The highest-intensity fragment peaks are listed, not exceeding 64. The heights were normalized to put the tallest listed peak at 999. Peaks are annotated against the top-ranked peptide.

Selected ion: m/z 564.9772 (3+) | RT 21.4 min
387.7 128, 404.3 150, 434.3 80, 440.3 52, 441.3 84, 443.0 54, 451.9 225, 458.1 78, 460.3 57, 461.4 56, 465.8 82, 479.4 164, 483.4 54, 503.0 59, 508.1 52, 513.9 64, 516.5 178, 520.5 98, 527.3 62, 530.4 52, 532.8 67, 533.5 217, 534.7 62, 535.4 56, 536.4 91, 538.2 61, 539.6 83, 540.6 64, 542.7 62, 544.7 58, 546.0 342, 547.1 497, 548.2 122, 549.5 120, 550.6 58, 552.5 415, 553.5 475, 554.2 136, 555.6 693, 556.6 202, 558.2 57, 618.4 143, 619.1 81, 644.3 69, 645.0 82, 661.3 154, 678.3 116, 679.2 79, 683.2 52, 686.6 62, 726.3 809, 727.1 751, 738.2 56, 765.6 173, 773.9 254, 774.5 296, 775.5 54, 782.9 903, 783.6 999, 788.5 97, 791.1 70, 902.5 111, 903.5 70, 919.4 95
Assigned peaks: 404.3 y3, 440.3 b4-18, 441.3 b4-17, 460.3 b8(2+), 533.5 y4, 534.7 y4 13C, 618.4 y10(2+), 661.3 y5, 678.3 b6, 726.3 y12(2+), 773.9 b13(2+) or y13-18(2+), 774.5 y6, 775.5 y6 13C, 782.9 y13(2+), 902.5 y7, 903.5 y7 13C, 919.4 b8
ID: KLSEYGLQLQEKQ[+0.9840]K
P(correct): 98%
Next best: n/a
Molecular formula: C75H125N19O25
Precursor error: +0.2 ppm
Explained intensity: 32%
Backbone bonds with an ion: 9 of 13
Residues whose order the peaks leave open: S3-E4, Y5-G6, K12-K14

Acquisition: The sample was sourced from Bacillus subtilis subsp. subtilis. Digestion: trypsin. The mass spectrometer used was LTQ Orbitrap, with CID as the fragmentation method. Fragment m/z values are accurate only to about 0.5.